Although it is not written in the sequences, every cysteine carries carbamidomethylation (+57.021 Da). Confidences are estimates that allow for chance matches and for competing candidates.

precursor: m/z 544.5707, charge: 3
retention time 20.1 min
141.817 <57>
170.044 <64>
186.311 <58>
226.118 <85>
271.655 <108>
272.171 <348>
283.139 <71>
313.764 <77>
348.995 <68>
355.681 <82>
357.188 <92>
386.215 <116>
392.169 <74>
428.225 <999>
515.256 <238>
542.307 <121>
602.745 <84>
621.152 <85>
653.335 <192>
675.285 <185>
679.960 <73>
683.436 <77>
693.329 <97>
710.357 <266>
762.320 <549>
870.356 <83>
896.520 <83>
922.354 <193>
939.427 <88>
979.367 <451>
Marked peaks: y(2) +PR at 272.171; y(3) +N at 386.215; y(4) +E at 515.256; y(5) +C at 675.285; y(6) +S at 762.320; y(7) +C at 922.354; y(8) +G at 979.367; y(10)++ +PQ at 602.745; b(3) +RAE at 357.188; b(4) +A at 428.225; b(6) +PQ at 653.335; b(7) +G at 710.357; b(7)++ at 355.681; b(7)-NH3 at 693.329; int(PQ) at 226.118; int(PQG) at 283.139
Peptide call: RAEAPQGCSCENPR - secure, 99%
Error: -2.3 ppm
Bond coverage: 9 of 13
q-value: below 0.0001
From protein: Kelch domain-containing protein 7A (KLHDC7A, Q5VTJ3)
Protein positions: 88-101
Observed mass: 1630.690 Da

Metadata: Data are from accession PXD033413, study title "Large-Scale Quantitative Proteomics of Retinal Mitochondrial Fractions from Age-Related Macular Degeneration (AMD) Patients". Taxonomy: Homo sapiens. Conditions of this sample: material: retinal pigment epithelium, organelle-enriched fraction; clinical group: no AMD (Minnesota Grading System stage 1). The peptides come from proteins digested with trypsin. The spectra were recorded on Orbitrap Fusion Lumos.